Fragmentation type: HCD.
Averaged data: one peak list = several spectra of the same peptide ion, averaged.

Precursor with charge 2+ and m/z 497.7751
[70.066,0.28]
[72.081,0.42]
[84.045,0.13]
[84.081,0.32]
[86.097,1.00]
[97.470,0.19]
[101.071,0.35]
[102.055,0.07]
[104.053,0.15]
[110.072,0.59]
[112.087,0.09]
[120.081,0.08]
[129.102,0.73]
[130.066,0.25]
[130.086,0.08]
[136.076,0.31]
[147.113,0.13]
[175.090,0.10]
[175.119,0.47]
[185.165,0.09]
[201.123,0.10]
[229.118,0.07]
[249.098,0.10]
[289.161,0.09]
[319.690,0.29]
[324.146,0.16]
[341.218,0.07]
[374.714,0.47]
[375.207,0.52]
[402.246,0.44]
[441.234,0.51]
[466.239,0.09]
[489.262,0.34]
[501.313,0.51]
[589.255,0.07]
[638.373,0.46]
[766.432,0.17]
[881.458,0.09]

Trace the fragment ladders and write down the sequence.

Precursor: m/z 497.7751; charge: 2+; neutral mass: 993.536 Da.

The y series is read from the C-terminus and starts from water plus a proton (19.018):
y1 175.119: +156.101 = R
y2 289.161: +114.042 = N
y3 402.246: +113.085 = L/I
y4 501.313: +99.067 = V
y5 638.373: +137.060 = H
y6 766.432: +128.059 = Q
y7 881.458: +115.026 = a mass that would fit D
From: last y ion; to: whole peptide (MH+); difference: 113.08 = L/I

So far the sequence reads L{115.026}QHVLNR, with masses in place of the unread parts. Mass does not tell L from I, so L stands for either.

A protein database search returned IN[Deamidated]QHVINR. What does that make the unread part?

Gap 115.026 -> N[Deamidated] (115.027)
Peptide mass: 993.536 Da (calculated).

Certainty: firm, 99%
Marked peaks:
y1: 175.119
y2: 289.161
y3: 402.246
y4: 501.313
y5: 638.373
y5²⁺: 319.690
y6: 766.432
y7: 881.458
y7²⁺: 441.234
b2: 229.118
y6-NH3²⁺: 375.207
a2: 201.123
prec-NH3²⁺: 489.262
imm(V): 72.081
imm(Q-NH3): 84.045
imm(L/I): 86.097
imm(Q): 101.071
imm(H): 110.072
imm(R-NH3): 112.087